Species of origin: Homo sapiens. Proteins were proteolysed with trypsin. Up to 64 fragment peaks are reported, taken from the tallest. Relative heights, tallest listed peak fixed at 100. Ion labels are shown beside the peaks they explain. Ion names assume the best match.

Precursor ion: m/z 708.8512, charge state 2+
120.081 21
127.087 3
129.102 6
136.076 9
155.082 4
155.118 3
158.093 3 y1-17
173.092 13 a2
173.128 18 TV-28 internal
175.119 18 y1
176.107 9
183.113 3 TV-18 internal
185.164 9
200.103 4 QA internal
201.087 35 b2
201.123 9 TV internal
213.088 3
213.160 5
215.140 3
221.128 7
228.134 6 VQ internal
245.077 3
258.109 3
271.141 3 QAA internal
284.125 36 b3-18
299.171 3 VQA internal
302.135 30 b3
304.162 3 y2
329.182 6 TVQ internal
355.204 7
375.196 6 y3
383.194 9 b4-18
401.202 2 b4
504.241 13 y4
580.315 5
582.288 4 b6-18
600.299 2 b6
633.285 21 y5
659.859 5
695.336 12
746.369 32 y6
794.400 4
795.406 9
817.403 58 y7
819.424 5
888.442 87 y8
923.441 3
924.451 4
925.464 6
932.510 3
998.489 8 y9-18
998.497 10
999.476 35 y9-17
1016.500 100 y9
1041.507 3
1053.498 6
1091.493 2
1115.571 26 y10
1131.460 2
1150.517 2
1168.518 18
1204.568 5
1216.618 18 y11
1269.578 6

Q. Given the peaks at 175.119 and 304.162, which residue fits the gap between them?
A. gap=129.043; residue=glutamine (Q) with deamidation; residue mass=129.043

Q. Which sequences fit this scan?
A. AETVQAALEEAQ(+0.98)R
Conf.: very strong

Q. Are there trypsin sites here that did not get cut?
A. No missed cleavages.